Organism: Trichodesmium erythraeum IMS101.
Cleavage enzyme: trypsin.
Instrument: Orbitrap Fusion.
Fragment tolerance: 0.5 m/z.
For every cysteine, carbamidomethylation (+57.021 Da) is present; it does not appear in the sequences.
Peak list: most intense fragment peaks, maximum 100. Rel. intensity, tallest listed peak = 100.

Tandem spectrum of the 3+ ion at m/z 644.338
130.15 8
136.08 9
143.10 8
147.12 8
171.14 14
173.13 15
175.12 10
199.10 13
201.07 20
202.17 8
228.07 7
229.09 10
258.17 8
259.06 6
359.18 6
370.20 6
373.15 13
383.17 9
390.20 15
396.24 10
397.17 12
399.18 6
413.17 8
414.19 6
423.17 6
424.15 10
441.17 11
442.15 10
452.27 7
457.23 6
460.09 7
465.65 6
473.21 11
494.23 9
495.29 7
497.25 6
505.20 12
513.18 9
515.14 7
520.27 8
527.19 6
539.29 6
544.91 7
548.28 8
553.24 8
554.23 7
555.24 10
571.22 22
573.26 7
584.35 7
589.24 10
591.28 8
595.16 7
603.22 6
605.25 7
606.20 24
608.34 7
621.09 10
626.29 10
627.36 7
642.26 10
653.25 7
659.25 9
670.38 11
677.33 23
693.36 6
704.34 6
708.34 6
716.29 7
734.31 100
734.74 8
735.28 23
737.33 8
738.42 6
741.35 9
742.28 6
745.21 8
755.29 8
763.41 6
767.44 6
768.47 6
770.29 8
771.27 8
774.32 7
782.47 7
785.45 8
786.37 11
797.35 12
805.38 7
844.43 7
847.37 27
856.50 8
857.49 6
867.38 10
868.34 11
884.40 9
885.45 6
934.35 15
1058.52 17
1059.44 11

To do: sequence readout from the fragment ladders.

In neutral form, the 3+ precursor at m/z 644.338 has a mass of 1929.992 Da.

y-ion series, C-terminus onward, starting at 19.018 (water plus a proton):
y1 147.12: +128.10 = K/Q
y3 390.20: +243.08 = a gap, perhaps D + K/Q, or E + N, or G + W, or R + S
y4 505.20: +115.00 = D
y5 606.20: +101.00 = T
y6 677.33: +71.13 = A
y7 734.31: +56.98 = G
y8 847.37: +113.06 = L/I
y9 934.35: +86.98 = S
Going from the last y ion to the whole peptide (MH+): 996.65 = a gap of unknown composition

b fragments, read from the N-terminus, starting with one proton (1.007):
b2 199.10: +198.09 = a gap, perhaps P + T, or V + V
b ion 513.18: +314.08 = a gap, perhaps K/Q + W
b ion 626.29: +113.11 = L/I
b ion 755.29: +129.00 = E
b ion 884.40: +129.11 = E

The complement of y 934.35 lies 113.26 from b 884.40: L/I

Partial sequence: {198.09}{314.08}LEELSLGATD{243.08}(K/Q). Mass does not tell L from I, so L stands for either.

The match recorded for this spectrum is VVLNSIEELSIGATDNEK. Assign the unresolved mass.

198.09 Da is VV, whose residues add up to 198.137.
314.08 Da is LNS, whose residues add up to 314.159.
243.08 Da is NE, whose residues add up to 243.086.
Total: 1929.990 Da calculated, 1929.992 Da from the precursor.

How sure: 0.99
Annotation:
147.12 → y1
171.14 → a2
199.10 → b2
258.17 → y2-H2O
373.15 → y3-NH3
390.20 → y3
424.15 → y8++
505.20 → y4
513.18 → b5
589.24 → y5-NH3 or y11++
606.20 → y5
608.34 → b6-H2O
626.29 → b6
653.25 → y12++
659.25 → y6-H2O
677.33 → y6
716.29 → y7-H2O
734.31 → y7
755.29 → b7
847.37 → y8
867.38 → b8-NH3 or y16++
884.40 → b8
885.45 → b8 isotope
934.35 → y9